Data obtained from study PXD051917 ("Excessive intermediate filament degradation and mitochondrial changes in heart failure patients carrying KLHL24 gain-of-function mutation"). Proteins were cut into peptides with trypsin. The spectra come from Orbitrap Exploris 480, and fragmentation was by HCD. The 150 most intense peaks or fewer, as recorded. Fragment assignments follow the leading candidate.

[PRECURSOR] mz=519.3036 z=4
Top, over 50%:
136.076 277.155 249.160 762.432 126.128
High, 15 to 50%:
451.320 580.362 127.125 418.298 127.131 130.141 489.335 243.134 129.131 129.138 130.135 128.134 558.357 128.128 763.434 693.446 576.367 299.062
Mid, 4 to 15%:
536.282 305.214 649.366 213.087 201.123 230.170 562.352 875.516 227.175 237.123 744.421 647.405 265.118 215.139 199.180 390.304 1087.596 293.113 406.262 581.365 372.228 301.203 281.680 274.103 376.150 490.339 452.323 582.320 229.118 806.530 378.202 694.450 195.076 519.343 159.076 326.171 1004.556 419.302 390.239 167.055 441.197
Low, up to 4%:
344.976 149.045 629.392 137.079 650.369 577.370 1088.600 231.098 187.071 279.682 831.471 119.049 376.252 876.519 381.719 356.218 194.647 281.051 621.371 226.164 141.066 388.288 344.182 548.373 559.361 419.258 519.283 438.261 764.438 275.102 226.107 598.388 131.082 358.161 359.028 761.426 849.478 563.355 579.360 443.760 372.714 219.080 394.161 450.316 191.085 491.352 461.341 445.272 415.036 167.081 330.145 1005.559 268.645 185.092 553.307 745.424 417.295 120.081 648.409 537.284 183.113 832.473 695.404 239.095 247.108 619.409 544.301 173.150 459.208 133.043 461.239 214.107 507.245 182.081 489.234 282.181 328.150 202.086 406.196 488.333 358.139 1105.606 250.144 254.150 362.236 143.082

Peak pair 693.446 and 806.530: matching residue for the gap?
It works out to 113.084, which fits leucine or isoleucine (L/I) (residue mass 113.084).

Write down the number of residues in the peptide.
13 amino acid residues.

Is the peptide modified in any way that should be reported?
Yes, a TMTpro tag on the N-terminus and a TMTpro tag on K13.

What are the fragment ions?
451.320 -> y1 | 226.164 -> y1 2+ | 580.362 -> y2 | 693.446 -> y3 | 806.530 -> y4 | 418.298 -> b1 | 489.335 -> b2 | 576.367 -> b3 | 647.405 -> b4 | 762.432 -> b5 | 875.516 -> b6 | 1004.556 -> b7 | 1105.606 -> b8 | 562.352 -> y2-H2O | 281.680 -> y2-H2O 2+ | 558.357 -> b3-H2O | 629.392 -> b4-H2O | 744.421 -> b5-H2O | 1087.596 -> b8-H2O | 390.304 -> a1 | 461.341 -> a2 | 548.373 -> a3 | 619.409 -> a4 | 131.082 -> int. AS-CO | 141.066 -> int. AS-H2O | 159.076 -> int. AS | 187.071 -> int. AD | 199.180 -> int. LL-CO | 201.123 -> int. DI-CO | 213.087 -> int. ET-H2O | 215.139 -> int. IE-CO | 227.175 -> int. LL | 229.118 -> int. DI | 231.098 -> int. ET | 237.123 -> int. TY-CO | 243.134 -> int. IE | 247.108 -> int. TY-H2O | 249.160 -> int. YL-CO | 265.118 -> int. TY | 274.103 -> int. SAD | 277.155 -> int. YL | 326.171 -> int. IET-H2O | 344.182 -> int. IET | 356.218 -> int. LLE | 358.161 -> int. DIE | 376.150 -> int. ETY-H2O | 378.202 -> int. TYL | 390.239 -> int. YLL | 394.161 -> int. ETY | 459.208 -> int. DIET | 507.245 -> int. IETY | 519.283 -> int. YLLE | 136.076 -> immonium Y | 305.214 -> intact tag | 126.128 -> tag reporter | 127.125 -> tag reporter | 127.131 -> tag reporter | 128.128 -> tag reporter | 128.134 -> tag reporter | 129.131 -> tag reporter | 129.138 -> tag reporter | 130.135 -> tag reporter | 130.141 -> tag reporter | 137.079 -> immonium Y isotope | 282.181 -> y2-H2O 2+ isotope | 419.302 -> b1 isotope | 452.323 -> y1 isotope | 490.339 -> b2 isotope | 559.361 -> b3-H2O isotope | 563.355 -> y2-H2O isotope | 577.370 -> b3 isotope | 581.365 -> y2 isotope | 648.409 -> b4 isotope | 694.450 -> y3 isotope | 745.424 -> b5-H2O isotope | 763.434 -> b5 isotope | 764.438 -> b5 2nd isotope | 876.519 -> b6 isotope | 1005.559 -> b7 isotope | 1088.600 -> b8-H2O isotope

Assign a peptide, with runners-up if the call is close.
1. (+304.21)-LASADIETYLLEK(+304.21) (prob. 0.99)

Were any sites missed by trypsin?
Zero missed sites.